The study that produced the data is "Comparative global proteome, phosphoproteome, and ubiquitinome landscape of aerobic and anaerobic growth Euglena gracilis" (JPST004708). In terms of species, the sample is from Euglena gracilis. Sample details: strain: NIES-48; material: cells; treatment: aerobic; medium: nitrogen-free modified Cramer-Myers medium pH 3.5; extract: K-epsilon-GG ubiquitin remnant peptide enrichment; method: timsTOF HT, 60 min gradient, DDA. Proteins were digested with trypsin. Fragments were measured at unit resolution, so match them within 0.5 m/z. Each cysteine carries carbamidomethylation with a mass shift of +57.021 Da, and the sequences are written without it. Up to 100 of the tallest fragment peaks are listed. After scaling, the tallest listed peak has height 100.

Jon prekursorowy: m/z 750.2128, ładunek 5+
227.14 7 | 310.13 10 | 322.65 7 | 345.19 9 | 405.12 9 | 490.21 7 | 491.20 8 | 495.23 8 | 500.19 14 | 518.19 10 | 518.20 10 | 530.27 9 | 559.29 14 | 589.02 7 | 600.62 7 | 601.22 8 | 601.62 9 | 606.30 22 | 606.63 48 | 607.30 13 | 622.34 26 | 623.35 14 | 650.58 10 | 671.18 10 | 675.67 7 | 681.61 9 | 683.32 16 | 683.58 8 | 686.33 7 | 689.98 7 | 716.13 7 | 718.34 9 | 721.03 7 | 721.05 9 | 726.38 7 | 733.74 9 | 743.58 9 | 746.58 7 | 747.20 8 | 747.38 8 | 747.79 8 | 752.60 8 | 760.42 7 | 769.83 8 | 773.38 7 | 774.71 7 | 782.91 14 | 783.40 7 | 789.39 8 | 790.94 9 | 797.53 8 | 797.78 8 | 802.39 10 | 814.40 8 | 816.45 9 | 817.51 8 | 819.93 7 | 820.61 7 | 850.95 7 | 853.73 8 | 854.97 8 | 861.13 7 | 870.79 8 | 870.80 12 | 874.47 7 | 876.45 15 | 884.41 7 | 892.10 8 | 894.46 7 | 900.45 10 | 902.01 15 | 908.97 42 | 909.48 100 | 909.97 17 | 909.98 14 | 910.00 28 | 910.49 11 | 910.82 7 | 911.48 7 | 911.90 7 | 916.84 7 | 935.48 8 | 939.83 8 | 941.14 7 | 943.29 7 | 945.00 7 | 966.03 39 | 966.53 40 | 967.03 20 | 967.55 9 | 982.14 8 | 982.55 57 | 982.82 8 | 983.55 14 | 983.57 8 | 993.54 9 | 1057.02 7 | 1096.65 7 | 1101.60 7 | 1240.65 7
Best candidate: VRPTPAPAAASTERLLWIPGVKAPEHLNNTLVGDR
How sure: 99%
Modified residues: none
Calculated monoisotopic mass: 3746.0380 Da
Error: -2.8 ppm
Backbone bonds with an ion: 5 of 34
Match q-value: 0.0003
Protein match: Chloroplast light-harvesting complex I protein (Lhca9, A8HPE0)
Neutral mass: 3746.028 Da
Order not shown by the fragments: V1-A6, P7-L16, W17-I18, P19-K22, A23-T30, L31-R35
Assignments: 559.29: y5, 606.63: y17(3+) or b17(3+), 622.34: b6, 623.35: b6 isotope, 718.34: y13(2+), 816.45: b16(2+), 908.97: y17(2+), 966.53: b18(2+)